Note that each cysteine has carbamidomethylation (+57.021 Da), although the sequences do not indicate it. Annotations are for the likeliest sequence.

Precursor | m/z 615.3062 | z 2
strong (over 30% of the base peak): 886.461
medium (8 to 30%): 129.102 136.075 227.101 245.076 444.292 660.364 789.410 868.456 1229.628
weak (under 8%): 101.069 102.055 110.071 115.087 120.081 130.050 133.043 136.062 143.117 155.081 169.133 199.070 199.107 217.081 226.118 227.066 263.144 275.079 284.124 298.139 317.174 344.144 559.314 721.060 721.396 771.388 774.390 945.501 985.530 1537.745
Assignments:
886.461 → y8
245.076 → b2
660.364 → y6
444.292 → y4
789.410 → y7
868.456 → y8-H2O
227.101 → PE internal
227.066 → b2-H2O
199.107 → PE-CO internal
102.055 → a1
217.081 → a2
559.314 → y5
985.530 → y9
344.144 → b3
Peptide call: EDVPETDARVV (firm)
PTMs: none; Monoisotopic mass: 1228.5935 Da; Error: +3.5 ppm; Share of listed intensity explained: 63%; Bonds covered: 6 of 10; Protein: Chymotrypsin-like elastase family member 1 (Cela1, Q91X79); Location: 18-28; Order not fixed by the main ion series: E1-D2, A8-V11

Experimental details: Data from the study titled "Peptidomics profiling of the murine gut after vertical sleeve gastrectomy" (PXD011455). Sample organism: Mus musculus. Experimental condition: extract: 80% acetonitrile supernatant, HLB solid phase extraction, reduced and alkylated peptides. Proteolytic digestion was not part of the sample preparation. Acquisition instrument: Q Exactive.